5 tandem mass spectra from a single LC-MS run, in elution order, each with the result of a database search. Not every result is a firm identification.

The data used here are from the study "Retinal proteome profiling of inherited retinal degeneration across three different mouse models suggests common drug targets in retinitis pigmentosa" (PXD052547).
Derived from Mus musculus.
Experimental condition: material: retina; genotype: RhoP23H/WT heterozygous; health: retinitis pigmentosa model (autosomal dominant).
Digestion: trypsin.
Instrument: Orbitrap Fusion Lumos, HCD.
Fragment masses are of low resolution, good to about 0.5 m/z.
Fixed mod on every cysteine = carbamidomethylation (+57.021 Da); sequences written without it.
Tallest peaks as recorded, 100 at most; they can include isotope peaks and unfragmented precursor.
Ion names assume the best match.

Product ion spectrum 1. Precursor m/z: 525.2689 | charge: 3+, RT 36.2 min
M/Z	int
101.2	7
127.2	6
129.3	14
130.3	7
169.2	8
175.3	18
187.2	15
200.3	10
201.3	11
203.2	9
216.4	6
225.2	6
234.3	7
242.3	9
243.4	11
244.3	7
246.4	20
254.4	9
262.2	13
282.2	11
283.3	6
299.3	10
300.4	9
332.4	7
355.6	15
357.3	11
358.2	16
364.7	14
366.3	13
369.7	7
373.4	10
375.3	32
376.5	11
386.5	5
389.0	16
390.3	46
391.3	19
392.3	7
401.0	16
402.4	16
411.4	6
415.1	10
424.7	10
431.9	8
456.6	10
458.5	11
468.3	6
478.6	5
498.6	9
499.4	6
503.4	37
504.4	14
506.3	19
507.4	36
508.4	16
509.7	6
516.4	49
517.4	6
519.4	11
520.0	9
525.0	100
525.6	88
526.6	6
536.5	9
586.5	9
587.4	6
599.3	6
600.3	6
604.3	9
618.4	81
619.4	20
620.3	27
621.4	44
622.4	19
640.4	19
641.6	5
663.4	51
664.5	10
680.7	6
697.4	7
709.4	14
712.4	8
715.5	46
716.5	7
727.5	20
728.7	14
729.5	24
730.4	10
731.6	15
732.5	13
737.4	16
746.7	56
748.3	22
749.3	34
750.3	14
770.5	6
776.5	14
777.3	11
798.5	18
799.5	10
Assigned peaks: y1 = 175.3; b2 = 200.3; y2 = 262.2; b6 2+ = 358.2; y3 = 390.3; b7 2+ = 415.1; y4 = 503.4; y4 isotope = 504.4; b9 2+ = 536.5; y5 = 618.4; y5 isotope = 619.4; b6 = 715.5; b6 isotope = 716.5
Proposed sequence: AKEEQELQDIQSR
ID confidence: good
Modified residues: none | Chemical formula: C64H108N20O26 | Mass error: +6.7 ppm | Share of listed intensity explained: 20%

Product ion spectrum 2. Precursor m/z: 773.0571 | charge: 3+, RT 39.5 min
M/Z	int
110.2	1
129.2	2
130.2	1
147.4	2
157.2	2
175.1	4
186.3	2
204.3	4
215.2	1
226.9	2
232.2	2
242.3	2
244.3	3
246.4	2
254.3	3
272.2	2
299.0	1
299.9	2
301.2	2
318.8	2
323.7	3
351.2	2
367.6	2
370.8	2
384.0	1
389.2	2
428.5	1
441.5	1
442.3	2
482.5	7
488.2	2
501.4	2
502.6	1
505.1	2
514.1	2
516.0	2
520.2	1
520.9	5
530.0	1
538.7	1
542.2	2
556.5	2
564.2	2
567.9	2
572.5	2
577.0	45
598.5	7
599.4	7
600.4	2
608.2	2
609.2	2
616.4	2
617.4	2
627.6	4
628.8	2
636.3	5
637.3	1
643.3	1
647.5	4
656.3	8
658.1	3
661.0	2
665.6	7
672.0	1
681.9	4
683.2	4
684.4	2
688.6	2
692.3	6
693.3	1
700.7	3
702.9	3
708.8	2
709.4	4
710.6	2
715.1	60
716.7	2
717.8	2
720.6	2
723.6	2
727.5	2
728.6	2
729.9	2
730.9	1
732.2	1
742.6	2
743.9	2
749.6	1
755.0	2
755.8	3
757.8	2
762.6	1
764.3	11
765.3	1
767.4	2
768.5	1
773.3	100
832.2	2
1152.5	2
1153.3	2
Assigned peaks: b3 = 272.2; y4 = 501.4; y5 = 598.5; b7 = 656.3; y21 3+ = 715.1; y6 = 727.5
Proposed sequence: SSPPATDPGPVPSSPSQEPPTKR selected as M+1
ID confidence: speculative

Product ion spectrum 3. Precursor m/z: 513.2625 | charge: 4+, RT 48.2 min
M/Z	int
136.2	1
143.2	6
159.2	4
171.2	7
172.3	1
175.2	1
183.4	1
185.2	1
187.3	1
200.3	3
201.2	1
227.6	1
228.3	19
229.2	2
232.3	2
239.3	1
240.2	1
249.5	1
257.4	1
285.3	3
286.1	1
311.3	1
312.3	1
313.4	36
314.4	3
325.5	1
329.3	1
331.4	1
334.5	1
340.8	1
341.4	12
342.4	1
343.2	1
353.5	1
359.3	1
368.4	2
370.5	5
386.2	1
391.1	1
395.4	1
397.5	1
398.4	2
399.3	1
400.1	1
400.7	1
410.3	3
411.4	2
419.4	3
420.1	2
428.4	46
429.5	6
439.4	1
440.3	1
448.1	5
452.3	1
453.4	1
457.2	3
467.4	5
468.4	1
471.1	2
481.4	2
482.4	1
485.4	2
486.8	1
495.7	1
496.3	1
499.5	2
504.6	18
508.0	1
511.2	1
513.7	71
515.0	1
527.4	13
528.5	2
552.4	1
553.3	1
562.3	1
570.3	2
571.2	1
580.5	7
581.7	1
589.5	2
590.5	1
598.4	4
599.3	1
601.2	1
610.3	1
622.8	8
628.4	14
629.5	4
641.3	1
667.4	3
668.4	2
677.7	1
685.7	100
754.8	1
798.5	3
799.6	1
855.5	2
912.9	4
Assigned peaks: b4 = 313.4; y15 2+ = 589.5; y8-NH3 = 667.4; y8-NH3 isotope = 668.4
Proposed sequence: SGPAGSSGGRGGAGGPGPGIGGPAGR selected as M+2
ID confidence: good
Modified residues: none | Chemical formula: C82H134N32O30 | Share of listed intensity explained: 9%

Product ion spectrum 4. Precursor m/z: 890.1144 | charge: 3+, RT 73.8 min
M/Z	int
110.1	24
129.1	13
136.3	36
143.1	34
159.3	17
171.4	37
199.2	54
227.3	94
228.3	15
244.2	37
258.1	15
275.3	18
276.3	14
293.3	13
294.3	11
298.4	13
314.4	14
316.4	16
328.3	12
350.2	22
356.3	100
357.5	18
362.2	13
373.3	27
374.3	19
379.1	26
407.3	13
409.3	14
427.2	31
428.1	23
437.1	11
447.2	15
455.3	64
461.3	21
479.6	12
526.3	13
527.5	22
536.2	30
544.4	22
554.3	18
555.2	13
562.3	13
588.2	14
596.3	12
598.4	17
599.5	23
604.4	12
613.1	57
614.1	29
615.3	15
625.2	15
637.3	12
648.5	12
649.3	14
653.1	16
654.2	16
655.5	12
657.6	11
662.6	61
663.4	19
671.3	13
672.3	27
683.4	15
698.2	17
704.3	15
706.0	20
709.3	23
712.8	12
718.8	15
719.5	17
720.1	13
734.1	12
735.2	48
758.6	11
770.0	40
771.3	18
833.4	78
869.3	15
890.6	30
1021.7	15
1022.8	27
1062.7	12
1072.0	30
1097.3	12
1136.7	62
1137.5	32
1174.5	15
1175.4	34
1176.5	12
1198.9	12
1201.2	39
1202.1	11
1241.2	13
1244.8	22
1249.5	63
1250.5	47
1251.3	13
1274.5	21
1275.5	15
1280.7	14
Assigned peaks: H immonium = 110.1; a2 = 143.1; y4 2+ = 244.2; y3 = 373.3; b5 = 526.3; b6 = 625.2; y12 2+ = 637.3; y6 = 672.3; b13 2+ = 698.2; y13 2+ = 706.0; y23 3+ = 833.4; y11 = 1174.5; y23 2+ = 1249.5
Proposed sequence: VAPEEVSEVIFGHVLTAGCGQNPTR selected as M+1
ID confidence: speculative
Other candidates: VAPEEVSEVIFGHVLTAGCGQN[+0.9840]PTR (speculative); VAPEEVSEVIFGHVLTAGCGQ[+0.9840]NPTR (speculative)

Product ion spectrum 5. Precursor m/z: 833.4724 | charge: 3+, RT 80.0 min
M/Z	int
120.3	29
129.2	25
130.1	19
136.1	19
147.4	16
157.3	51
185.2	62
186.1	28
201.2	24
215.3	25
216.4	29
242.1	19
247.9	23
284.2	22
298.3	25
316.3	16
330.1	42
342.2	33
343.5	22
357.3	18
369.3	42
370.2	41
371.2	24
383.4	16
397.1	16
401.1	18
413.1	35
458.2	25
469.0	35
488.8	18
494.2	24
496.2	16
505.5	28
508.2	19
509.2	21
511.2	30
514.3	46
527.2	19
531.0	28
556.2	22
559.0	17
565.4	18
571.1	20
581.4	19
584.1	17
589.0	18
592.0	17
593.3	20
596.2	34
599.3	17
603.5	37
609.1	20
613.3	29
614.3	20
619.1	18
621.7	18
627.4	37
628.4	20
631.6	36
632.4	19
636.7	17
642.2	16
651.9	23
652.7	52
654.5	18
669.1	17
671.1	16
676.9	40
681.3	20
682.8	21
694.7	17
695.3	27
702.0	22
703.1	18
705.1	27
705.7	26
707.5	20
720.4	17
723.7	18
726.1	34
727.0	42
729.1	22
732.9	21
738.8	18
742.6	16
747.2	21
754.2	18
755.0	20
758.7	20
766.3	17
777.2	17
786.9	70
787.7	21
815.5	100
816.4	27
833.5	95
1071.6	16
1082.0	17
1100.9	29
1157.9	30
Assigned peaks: b2 = 185.2; y2 = 247.9; b3 = 298.3; b4 = 413.1; b5-H2O = 496.2; b5 = 514.3; y5 = 613.3; b6 = 627.4; b6 isotope = 628.4; y6 = 726.1; y14 2+ = 786.9; y15 2+ = 815.5; y20 2+ = 1100.9
Proposed sequence: ALLDTLQLGPDALTVHLIHEVTK selected as M+1
ID confidence: good
Modified residues: none | Chemical formula: C113H189N29O34 | Share of listed intensity explained: 20%